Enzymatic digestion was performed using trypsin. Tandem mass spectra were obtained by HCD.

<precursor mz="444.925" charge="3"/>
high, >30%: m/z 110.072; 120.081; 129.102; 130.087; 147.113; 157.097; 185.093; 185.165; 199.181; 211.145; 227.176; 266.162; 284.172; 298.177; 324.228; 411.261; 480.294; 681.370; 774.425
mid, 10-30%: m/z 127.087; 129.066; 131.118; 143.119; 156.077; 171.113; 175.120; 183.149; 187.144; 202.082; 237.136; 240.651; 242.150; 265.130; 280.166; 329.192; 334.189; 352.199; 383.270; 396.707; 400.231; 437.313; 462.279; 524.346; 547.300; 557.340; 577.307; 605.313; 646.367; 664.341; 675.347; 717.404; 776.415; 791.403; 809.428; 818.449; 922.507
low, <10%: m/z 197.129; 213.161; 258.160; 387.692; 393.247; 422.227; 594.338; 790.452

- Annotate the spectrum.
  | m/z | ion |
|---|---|
| 147.113 | y1 +K |
| 284.172 | y2 +H |
| 480.294 | y4 +PV |
| 240.651 | y4^2+ |
| 594.338 | y5 +N |
| 681.370 | y6 +S |
| 809.428 | y7 +Q |
| 922.507 | y8 +L |
| 185.093 | b2 +SP |
| 298.177 | b3 +L |
| 411.261 | b4 +L |
| 524.346 | b5 +L |
| 129.102 | y1-H2O |
| 130.087 | y1-NH3 |
| 266.162 | y2-H2O |
| 577.307 | y5-NH3 |
| 664.341 | y6-NH3 |
| 396.707 | y7-NH3^2+ |
| 280.166 | b3-H2O |
| 393.247 | b4-H2O |
| 157.097 | a2 |
| 183.149 | int. PL-CO |
| 197.129 | int. PV |
| 199.181 | int. LL-CO |
| 202.082 | int. SN |
| 211.145 | int. PL |
| 227.176 | int. LL |
| 237.136 | int. VH |
| 242.150 | int. LQ |
| 324.228 | int. PLL |
| 334.189 | int. PVH |
| 437.313 | int. PLLL |
| 110.072 | H immonium |

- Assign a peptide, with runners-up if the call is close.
    SPLLLQSNPVHK [99%]

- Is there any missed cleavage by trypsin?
  None present.

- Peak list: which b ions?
  b2, b3, b4 and b5.

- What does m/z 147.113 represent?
  The m/z 147.113 peak is y1, meaning the last residue (K), charge 1+.